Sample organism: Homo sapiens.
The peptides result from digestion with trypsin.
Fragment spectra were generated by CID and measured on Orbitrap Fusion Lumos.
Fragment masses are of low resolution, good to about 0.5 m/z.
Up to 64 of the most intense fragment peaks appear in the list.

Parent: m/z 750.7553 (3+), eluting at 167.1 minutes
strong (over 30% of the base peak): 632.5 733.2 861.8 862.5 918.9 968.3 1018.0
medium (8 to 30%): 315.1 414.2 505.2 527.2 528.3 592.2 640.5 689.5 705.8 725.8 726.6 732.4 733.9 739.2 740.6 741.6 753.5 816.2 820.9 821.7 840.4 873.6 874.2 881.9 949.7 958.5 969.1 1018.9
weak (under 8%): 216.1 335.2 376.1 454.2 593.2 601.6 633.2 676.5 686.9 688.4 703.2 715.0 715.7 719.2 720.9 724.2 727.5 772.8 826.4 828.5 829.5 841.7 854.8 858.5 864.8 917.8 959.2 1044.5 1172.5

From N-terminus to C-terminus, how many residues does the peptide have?
Its length is 18 residues.

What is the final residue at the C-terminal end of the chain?
It is arginine (R).

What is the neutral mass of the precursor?
It comes to 2249.244 Da, via (m/z − 1.00728) × 3.

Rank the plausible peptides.
- (tmt)-ALLLLPVEQGFTFSGIC(cam)R | 99%

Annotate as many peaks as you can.
862.5	y15^2+
918.9	y16^2+
632.5	b10^2+
820.9	b13-18^2+
640.5	b4
505.2	y4
592.2	y5
739.2	y6
753.5	b5
840.4	y7
958.5	b16^2+
873.6	b14^2+
414.2	b2
705.8	b11^2+
527.2	b3
949.7	b7 or b16-18^2+
1044.5	y9
335.2	y2
1172.5	y10
593.2	y5 isotope

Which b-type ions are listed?
b2, b3, b4, b5, b10, b11, b14 and b16.

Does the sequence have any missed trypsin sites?
No.

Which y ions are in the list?
y2, y4, y5, y6, y7, y9, y10, y15 and y16.

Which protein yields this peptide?
Polynucleotide 5'-hydroxyl-kinase NOL9 (NOL9, Q5SY16), residues 124 to 141.